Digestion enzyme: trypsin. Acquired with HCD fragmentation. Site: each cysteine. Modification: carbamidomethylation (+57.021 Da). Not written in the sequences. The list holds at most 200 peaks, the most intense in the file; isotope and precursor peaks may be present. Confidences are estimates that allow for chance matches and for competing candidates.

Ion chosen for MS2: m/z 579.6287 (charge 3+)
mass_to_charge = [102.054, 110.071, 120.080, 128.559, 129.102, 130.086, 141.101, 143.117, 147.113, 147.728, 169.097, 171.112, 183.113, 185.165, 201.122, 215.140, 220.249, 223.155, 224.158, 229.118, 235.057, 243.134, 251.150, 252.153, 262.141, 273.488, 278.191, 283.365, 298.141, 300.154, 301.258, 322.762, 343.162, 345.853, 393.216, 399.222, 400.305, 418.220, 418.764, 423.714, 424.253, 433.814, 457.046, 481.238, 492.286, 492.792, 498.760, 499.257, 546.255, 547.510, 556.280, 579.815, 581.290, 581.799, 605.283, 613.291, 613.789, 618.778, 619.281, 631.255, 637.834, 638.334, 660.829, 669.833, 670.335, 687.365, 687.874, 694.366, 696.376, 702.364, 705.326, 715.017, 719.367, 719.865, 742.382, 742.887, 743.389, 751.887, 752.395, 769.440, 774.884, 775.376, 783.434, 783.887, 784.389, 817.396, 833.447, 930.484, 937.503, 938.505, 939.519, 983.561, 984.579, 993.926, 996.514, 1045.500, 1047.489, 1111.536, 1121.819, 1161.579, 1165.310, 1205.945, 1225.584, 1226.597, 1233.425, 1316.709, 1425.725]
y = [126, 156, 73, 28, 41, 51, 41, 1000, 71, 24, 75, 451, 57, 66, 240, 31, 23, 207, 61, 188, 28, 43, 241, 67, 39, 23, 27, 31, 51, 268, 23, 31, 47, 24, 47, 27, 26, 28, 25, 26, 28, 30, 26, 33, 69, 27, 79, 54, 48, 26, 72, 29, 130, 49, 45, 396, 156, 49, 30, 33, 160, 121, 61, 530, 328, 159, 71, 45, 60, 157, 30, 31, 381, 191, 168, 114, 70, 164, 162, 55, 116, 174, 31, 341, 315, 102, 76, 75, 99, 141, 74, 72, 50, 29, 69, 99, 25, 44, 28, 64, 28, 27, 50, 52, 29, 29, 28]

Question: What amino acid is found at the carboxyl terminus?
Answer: It is lysine (K).

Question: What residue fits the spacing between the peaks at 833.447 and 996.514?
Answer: A residue mass of 163.063, that of tyrosine (Y), matches the observed gap of 163.067.

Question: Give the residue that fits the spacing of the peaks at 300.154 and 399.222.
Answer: The gap equals 99.068 and corresponds to valine (V), which has a residue mass of 99.068.

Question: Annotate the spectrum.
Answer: [(147.11, "y1"), (393.22, "y3"), (696.38, "y5"), (833.45, "y6"), (996.51, "y7"), (498.76, "y7++"), (1111.54, "y8"), (1225.58, "y9"), (613.29, "y9++"), (669.83, "y10++"), (719.37, "y11++"), (783.89, "y12++"), (171.11, "b2"), (300.15, "b3"), (399.22, "b4"), (129.10, "y1-H2O"), (130.09, "y1-NH3"), (769.44, "y6-CH4SO"), (1161.58, "y9-CH4SO"), (581.29, "y9-CH4SO++"), (637.83, "y10-CH4SO++"), (660.83, "y10-H2O++"), (687.37, "y11-CH4SO++"), (751.89, "y12-CH4SO++"), (774.88, "y12-H2O++"), (775.38, "y12-NH3++"), (143.12, "a2"), (201.12, "int(EV-CO)"), (215.14, "int(LE-CO)"), (229.12, "int(EV)"), (243.13, "int(LE)"), (343.16, "int(IND)"), (102.05, "imm(E)"), (110.07, "imm(H)"), (120.08, "imm(F)"), (499.26, "y7++ isotope"), (613.79, "y9++ isotope"), (638.33, "y10-CH4SO++ isotope"), (670.34, "y10++ isotope"), (719.87, "y11++ isotope"), (752.40, "y12-CH4SO++ isotope"), (784.39, "y12++ isotope"), (1226.60, "y9 isotope")]

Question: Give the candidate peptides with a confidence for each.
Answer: GLEVINDYHFRM[Oxidation]VK
Match confidence: 0.99

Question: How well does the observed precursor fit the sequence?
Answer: The error is -4.2 ppm, given a calculated m/z of 579.6311.